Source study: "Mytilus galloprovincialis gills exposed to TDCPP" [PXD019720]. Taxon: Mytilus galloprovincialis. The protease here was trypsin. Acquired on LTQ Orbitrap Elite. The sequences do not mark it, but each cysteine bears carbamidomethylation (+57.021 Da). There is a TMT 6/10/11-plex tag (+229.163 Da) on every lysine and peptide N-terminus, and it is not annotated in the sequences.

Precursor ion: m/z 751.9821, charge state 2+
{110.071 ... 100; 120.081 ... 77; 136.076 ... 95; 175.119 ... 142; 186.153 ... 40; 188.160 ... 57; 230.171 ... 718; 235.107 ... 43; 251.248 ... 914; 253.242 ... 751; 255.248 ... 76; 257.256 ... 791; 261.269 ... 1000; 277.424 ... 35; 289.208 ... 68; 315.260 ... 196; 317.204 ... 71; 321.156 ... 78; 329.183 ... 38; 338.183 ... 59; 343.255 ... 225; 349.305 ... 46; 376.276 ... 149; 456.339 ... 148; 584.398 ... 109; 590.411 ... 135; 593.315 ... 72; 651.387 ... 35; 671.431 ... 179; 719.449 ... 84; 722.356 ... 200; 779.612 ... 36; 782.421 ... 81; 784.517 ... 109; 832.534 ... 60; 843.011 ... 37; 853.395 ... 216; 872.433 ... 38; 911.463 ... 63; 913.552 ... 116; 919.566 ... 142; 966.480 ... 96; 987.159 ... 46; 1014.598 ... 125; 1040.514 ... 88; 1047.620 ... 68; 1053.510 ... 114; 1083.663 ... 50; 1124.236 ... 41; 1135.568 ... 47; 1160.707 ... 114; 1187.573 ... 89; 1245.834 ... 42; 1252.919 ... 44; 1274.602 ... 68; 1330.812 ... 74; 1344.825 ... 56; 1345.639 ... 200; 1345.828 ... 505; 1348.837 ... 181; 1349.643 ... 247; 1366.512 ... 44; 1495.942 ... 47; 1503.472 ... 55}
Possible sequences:
1) ILQSLETLK [99%]
Modified residues: only the fixed ones; Elemental formula: C63[13C]8H125N13[15N]2O19; Calculated monoisotopic mass: 1501.9485 Da; Bond coverage: 8 of 8; Protein match: Small ribosomal subunit protein eS19 (MGAL_10B044516, A0A8B6HL62); Location: 102-110; Protein's organism: Mytilus galloprovincialis; Precursor neutral mass: 1501.950 Da
Peak annotations: 230.17 cleaved tag | 315.26 a1 | 343.26 b1 | 376.28 y1 | 456.34 b2 | 584.40 b3 | 590.41 y3 | 671.43 b4 | 719.45 y4 | 784.52 b5 | 832.53 y5 | 913.55 b6 | 919.57 y6 | 1014.60 b7 | 1047.62 y7 | 1160.71 y8
Looks chimeric with: SFEEMLSIYR/2 at m/z 752.39, with 175.12 y1 | 338.18 y2 | 593.32 b3 | 651.39 y5 | 722.36 b4 | 782.42 y6 | 853.40 b5 | 911.46 y7 | 966.48 b6 | 1040.51 y8 | 1053.51 b7 | 1187.57 y9